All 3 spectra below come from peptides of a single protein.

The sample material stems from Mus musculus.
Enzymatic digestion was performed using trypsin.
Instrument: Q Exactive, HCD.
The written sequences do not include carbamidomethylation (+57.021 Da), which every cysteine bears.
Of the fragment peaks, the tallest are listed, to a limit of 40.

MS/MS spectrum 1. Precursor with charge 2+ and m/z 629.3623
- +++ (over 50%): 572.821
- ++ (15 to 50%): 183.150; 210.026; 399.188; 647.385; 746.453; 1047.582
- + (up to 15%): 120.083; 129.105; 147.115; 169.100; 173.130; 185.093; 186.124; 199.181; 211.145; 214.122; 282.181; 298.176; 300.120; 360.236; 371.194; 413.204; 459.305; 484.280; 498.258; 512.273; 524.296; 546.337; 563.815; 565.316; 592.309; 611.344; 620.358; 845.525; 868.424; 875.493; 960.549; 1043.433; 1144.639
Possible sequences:
- LPSDVVTSVRGK - almost certain
Annotation: {"y1+": 147.115, "a2+": 183.150, "int PS": 185.093, "y2-H2O+": 186.124, "b2+": 211.145, "b3+": 298.176, "int PSD": 300.120, "y3+": 360.236, "int PSDV": 399.188, "b4+": 413.204, "y4+": 459.305, "a5+": 484.280, "int PSDVV": 498.258, "b5+": 512.273, "y10++": 524.296, "y5+": 546.337, "y11-H2O++": 563.815, "y11++": 572.821, "b6+": 611.344, "precursor-H2O++": 620.358, "y6+": 647.385, "y7+": 746.453, "y8+": 845.525, "y9+": 960.549, "y10+": 1047.582, "y11+": 1144.639}

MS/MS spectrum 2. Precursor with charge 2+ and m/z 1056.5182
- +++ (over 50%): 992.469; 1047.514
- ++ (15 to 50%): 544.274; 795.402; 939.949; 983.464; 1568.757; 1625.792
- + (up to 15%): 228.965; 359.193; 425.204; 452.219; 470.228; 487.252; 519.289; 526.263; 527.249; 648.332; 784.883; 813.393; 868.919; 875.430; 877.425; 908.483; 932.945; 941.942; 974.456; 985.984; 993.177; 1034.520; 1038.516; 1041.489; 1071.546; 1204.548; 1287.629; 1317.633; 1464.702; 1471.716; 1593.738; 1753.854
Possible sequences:
- KTEQGPPSSEYIFERESK - almost certain
Annotation: {"b3+": 359.193, "b4-NH3+": 470.228, "b4+": 487.252, "y4+": 519.289, "b5-H2O+": 526.263, "b5-NH3+": 527.249, "b5+": 544.274, "y5+": 648.332, "y13++": 784.883, "y6+": 795.402, "y14++": 813.393, "y15-NH3++": 868.919, "b15++": 875.430, "y15++": 877.425, "y7+": 908.483, "y16-H2O++": 932.945, "b16++": 939.949, "y16++": 941.942, "b17-H2O++": 974.456, "b17++": 983.464, "y17++": 992.469, "b10+": 1041.489, "precursor-H2O++": 1047.514, "y8+": 1071.546, "b11+": 1204.548, "y10+": 1287.629, "b12+": 1317.633, "b13+": 1464.702, "y12+": 1471.716, "y13+": 1568.757, "b14+": 1593.738, "y14+": 1625.792, "y15+": 1753.854}

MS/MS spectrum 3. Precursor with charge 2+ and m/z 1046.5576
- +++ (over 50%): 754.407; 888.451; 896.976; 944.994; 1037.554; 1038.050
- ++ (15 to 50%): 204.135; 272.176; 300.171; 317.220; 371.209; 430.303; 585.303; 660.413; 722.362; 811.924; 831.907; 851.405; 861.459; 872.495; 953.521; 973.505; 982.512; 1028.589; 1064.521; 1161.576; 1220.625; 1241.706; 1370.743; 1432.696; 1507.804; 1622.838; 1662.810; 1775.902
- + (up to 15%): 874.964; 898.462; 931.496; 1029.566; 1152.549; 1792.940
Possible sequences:
- WLAVDHENVRPDMVLLGK - almost certain
Annotation: {"y2+": 204.135, "a2+": 272.176, "b2+": 300.171, "y3+": 317.220, "b3+": 371.209, "y4+": 430.303, "b5+": 585.303, "y6+": 660.413, "b6+": 722.362, "y13++": 754.407, "y14++": 811.924, "b14++": 831.907, "b7+": 851.405, "y15++": 861.459, "y8+": 872.495, "b15++": 888.451, "y16++": 896.976, "b16++": 944.994, "y17++": 953.521, "b17++": 973.505, "y9+": 1028.589, "precursor-H2O++": 1037.554, "precursor-NH3++": 1038.050, "b9+": 1064.521, "b10+": 1220.625, "y11+": 1241.706, "y12+": 1370.743, "b12+": 1432.696, "y13+": 1507.804, "y14+": 1622.838, "b14+": 1662.810, "b15+": 1775.902, "y16+": 1792.940}

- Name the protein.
  Ornithine aminotransferase, mitochondrial (Oat, P29758).

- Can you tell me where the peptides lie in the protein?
  KTEQGPPSSEYIFERESK (32-49), WLAVDHENVRPDMVLLGK (275-292), LPSDVVTSVRGK (363-374).

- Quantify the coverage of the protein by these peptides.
  Covered residues: 48/439 (11%).